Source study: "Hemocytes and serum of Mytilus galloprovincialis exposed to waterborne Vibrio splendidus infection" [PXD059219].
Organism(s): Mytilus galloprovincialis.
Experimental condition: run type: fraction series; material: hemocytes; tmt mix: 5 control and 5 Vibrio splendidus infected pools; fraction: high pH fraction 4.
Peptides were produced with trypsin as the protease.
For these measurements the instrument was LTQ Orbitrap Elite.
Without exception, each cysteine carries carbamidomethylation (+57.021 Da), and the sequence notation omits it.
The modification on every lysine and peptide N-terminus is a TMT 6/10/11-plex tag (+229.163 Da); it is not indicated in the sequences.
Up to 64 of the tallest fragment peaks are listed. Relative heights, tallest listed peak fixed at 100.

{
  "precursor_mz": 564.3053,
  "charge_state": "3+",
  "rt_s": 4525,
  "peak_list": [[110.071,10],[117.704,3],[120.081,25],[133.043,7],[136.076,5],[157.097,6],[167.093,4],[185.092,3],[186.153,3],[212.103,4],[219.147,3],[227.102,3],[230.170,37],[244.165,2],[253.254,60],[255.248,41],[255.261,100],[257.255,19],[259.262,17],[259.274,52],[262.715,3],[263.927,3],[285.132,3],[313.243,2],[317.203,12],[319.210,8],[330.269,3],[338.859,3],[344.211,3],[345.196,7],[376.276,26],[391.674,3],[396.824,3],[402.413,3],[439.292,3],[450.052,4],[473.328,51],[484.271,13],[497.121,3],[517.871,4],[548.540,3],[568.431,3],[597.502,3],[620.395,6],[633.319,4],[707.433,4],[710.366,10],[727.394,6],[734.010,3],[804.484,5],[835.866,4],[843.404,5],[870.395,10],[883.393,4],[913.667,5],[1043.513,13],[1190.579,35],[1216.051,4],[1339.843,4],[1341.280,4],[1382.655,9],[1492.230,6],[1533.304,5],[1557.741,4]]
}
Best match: DRPECPSFPK, confident
Modifications: only the fixed ones | Elemental formula: C69[13C]8H121N17[15N]2O21S | Error: +1.6 ppm | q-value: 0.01
Identified fragments: y1 376.276; y2 473.328; y3 620.395; y4 707.433; y5 804.484; b1 345.196; b4 727.394; b2-NH3 484.271; b4-NH3 710.366; b5-NH3 870.395; a1 317.203; F immonium 120.081; C(cam) immonium 133.043; tag ion 230.170